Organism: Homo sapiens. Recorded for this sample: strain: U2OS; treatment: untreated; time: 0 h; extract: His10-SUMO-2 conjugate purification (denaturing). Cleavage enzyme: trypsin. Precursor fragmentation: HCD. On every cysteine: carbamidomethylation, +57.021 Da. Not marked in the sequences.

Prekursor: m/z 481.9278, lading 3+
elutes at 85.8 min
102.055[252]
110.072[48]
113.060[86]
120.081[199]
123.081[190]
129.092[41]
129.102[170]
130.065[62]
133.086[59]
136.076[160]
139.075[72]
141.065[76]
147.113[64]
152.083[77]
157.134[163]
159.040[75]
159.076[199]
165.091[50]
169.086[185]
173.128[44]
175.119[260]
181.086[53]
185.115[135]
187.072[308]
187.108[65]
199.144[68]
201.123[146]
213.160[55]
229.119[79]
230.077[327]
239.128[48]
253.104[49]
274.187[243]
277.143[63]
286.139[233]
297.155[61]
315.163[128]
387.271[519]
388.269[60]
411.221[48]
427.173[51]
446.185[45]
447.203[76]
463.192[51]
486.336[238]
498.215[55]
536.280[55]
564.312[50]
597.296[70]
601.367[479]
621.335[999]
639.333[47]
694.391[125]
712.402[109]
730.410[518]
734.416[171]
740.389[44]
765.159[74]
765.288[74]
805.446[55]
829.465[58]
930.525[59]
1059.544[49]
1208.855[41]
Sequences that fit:
- GEVVETVEDVIVR	99%
Calculated monoisotopic mass: 1442.7617 Da | Mass error: -0.1 ppm | From protein: Bromodomain-containing protein 8 (BRD8, Q9H0E9) | Taxon: Homo sapiens | Measured neutral mass: 1442.762 Da | Order taken from the database: G1-E2, V4-E5, T6-V7
Peak identities: 175.119 y1, 274.187 y2, 387.271 y3, 486.336 y4, 601.367 y5, 730.410 y6, 930.525 y8, 187.072 b2, 286.139 b3, 712.402 y6-H2O, 159.076 a2, 102.055 immonium E